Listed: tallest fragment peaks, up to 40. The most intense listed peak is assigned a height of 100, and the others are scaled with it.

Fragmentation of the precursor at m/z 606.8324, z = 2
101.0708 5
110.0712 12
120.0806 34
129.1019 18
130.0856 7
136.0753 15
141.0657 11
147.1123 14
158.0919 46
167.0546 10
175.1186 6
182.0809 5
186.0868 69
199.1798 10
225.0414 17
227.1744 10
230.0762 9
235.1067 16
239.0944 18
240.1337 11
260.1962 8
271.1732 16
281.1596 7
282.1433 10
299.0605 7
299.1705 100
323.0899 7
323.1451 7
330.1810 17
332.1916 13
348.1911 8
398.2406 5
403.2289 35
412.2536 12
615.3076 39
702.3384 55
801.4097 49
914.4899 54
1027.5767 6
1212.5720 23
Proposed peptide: NAILVSPDAGGAK (confidence 99%)
Mods: none
Formula: C52H89N15O18
Bond coverage: 8 of 12
Precursor neutral mass: 1211.650 Da
Assignments:
101.0708 5 ?
110.0712 12 ?
120.0806 34 ?
129.1019 18 y1-H2O
130.0856 7 y1-NH3
136.0753 15 ?
141.0657 11 ?
147.1123 14 y1
158.0919 46 a2
167.0546 10 ?
175.1186 6 ?
182.0809 5 ?
186.0868 69 b2
199.1798 10 int IL-CO
225.0414 17 ?
227.1744 10 int IL
230.0762 9 ?
235.1067 16 ?
239.0944 18 ?
240.1337 11 ?
260.1962 8 ?
271.1732 16 a3
281.1596 7 b3-H2O
282.1433 10 b3-NH3
299.0605 7 ?
299.1705 100 b3
323.0899 7 ?
323.1451 7 ?
330.1810 17 ?
332.1916 13 y4
348.1911 8 ?
398.2406 5 ?
403.2289 35 y5
412.2536 12 b4
615.3076 39 y7
702.3384 55 y8
801.4097 49 y9
914.4899 54 y10
1027.5767 6 y11
1212.5720 23 ?

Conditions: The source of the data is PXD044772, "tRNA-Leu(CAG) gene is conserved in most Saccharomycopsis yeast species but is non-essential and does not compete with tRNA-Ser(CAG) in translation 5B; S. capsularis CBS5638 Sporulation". organism=Saccharomycopsis capsularis. Cells from sporulation plates (YM agar, 25°C, 24 days) lysed and digested with LysC/trypsin using the Preomics iST kit, with or without iST column fractionation; C18 nanoLC (60 or 180 min) on Q Exactive, data-dependent top-12 HCD. Sample conditions: strain: CBS5638; material: cells; treatment: sporulation; time: 24 days; medium: YM agar. Protease used: trypsin. Analysis was carried out on Q Exactive. Processing: isotope clusters collapsed and converted to charge 1; other peaks left as measured.